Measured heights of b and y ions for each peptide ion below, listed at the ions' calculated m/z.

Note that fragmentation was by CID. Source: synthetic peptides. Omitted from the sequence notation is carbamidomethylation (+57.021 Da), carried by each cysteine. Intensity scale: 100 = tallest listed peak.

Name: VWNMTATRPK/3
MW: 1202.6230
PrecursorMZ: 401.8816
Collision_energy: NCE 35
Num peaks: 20
147.113 1 y1
244.166 2 y2
251.161 1 y4++
286.155 25 b2
337.203 3 y6++
400.267 1 y3
459.745 100 y8++
480.740 1 b8++
501.314 7 y4
529.266 1 b9++
531.238 2 b4
552.785 58 y9++
572.352 9 y5
632.286 1 b5
673.399 7 y6
703.323 1 b6
804.371 1 b7
804.440 1 y7
918.483 1 y8
960.472 1 b8

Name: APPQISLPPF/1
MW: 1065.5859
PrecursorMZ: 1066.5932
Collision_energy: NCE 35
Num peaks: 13
360.192 5 y3
394.208 1 b4
473.276 1 y4
507.293 5 b5
560.308 1 y5
594.325 4 b6
673.392 1 y6
707.409 100 b7
801.451 1 y7
804.461 4 b8
898.503 2 y8
901.514 1 b9
995.556 1 y9

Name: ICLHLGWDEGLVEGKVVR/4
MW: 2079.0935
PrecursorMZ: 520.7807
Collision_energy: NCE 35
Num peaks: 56
175.119 2 y1
187.132 1 y3++
229.810 1 y6+++
251.179 6 y4++
262.636 1 b4++
274.122 12 b2
274.187 12 y2
279.690 11 y5++
300.527 1 y8+++
319.178 3 b5++
319.534 3 y9+++
344.211 4 y6++
347.689 2 b6++
362.549 1 y10+++
373.256 6 y3
387.206 3 b3
393.745 7 y7++
400.891 1 y11+++
440.729 5 b7++
450.287 3 y8++
478.798 24 y9++
481.925 2 y13+++
498.242 17 b8++
501.351 9 y4
524.265 4 b4
543.319 29 y10++
558.372 9 y5
562.763 3 b9++
591.274 21 b10++
600.833 28 y11++
602.978 100 b16+++
603.000 100 y16+++
637.349 6 b5
647.816 4 b11++
687.415 10 y6
693.872 30 y12++
694.370 30 b6
697.350 3 b12++
722.383 56 y13++
761.872 3 b13++
778.925 30 y14++
786.483 5 y7
847.455 6 y15++
880.450 2 b7
899.567 1 y8
953.498 1 b17++
956.589 1 y9
984.012 1 y17++
995.477 1 b8
1085.631 1 y10
1124.519 1 b9
1181.541 1 b10
1200.658 1 y11
1294.625 1 b11
1386.738 1 y12
1393.693 1 b12

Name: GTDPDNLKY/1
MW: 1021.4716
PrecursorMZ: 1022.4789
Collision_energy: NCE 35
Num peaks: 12
310.176 1 y2
371.156 2 b4
423.260 2 y3
486.183 4 b5
537.303 1 y4
600.226 10 b6
652.330 12 y5
713.310 39 b7
749.383 1 y6
841.405 100 b8
864.410 1 y7
965.457 1 y8